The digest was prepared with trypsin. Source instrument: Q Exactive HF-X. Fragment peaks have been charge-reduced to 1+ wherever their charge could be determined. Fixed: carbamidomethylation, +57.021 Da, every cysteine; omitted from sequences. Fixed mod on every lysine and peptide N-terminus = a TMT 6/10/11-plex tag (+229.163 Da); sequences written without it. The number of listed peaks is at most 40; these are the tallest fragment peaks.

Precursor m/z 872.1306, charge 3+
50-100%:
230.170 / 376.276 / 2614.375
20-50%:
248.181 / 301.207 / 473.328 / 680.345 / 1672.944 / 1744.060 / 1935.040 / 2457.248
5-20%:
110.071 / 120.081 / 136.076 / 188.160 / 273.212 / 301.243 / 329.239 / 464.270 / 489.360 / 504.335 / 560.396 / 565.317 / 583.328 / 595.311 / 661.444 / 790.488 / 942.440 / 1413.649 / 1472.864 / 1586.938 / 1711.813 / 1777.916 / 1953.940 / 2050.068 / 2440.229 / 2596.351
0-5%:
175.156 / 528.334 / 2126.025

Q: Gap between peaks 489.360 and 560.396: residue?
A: Gap 71.036: alanine (A), residue mass 71.037.

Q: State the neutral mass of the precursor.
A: 2613.370 Da, calculated as (m/z − 1.00728) × 3.

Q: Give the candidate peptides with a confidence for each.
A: {"AYTN(deam)FDAERDALNIETAIK": "99%"}

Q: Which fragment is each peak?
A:
120.08  Imm-F
136.08  Imm-Y
230.17  tag ion
273.21  a1
301.21  b1
376.28  y1
464.27  b2
489.36  y2
560.40  y3
565.32  b3
661.44  y4
680.35  b4
790.49  y5
942.44  b6
1413.65  b10
1472.86  y11
1672.94  y13
1711.81  b13
1935.04  y15
1953.94  b15
2050.07  y16
2126.03  b17
2614.38  precursor

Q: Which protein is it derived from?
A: Annexin A2 (ANXA2, P07355), residues 29 to 47 (other genes whose proteins hold it: 1).